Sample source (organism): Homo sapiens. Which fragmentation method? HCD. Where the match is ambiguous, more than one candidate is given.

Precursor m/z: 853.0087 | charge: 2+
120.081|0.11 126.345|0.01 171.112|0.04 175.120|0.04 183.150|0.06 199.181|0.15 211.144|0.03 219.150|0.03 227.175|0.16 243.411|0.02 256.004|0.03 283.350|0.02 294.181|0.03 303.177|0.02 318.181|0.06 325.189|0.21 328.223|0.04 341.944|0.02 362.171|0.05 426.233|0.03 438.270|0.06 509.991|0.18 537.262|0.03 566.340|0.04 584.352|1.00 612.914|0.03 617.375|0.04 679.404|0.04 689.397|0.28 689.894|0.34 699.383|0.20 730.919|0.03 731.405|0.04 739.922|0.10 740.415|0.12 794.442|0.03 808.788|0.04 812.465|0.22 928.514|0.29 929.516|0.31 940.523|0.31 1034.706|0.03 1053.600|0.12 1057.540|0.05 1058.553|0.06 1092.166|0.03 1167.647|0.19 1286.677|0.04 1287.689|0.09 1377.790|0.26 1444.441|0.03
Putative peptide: LLTPLNLQIDPAIQR
Probability correct: 99%
Formula: C77H133N21O22
Monoisotopic mass: 1703.9934 Da
Mass error: +5.5 ppm
Matched intensity: 67%
Measured neutral mass: 1704.003 Da
Residues whose order the peaks leave open: P4-L5, P11-I13
Fragment matches:
m/z 584.352: y5
m/z 689.894: y12++ isotope
m/z 940.523: y8
m/z 689.397: y12++
m/z 1377.790: y12
m/z 812.465: y7
m/z 325.189: int(PLN)
m/z 699.383: y6
m/z 1167.647: y10
m/z 227.175: b2
m/z 199.181: a2
m/z 1053.600: y9
m/z 739.922: y13++
m/z 183.150: int(PL-CO)
m/z 438.270: int(PLNL)
m/z 731.405: y13-NH3++
m/z 328.223: b3
m/z 175.120: y1
m/z 730.919: y13-H2O++
m/z 211.144: int(PL)
m/z 426.233: int(TPLN)
m/z 303.177: y2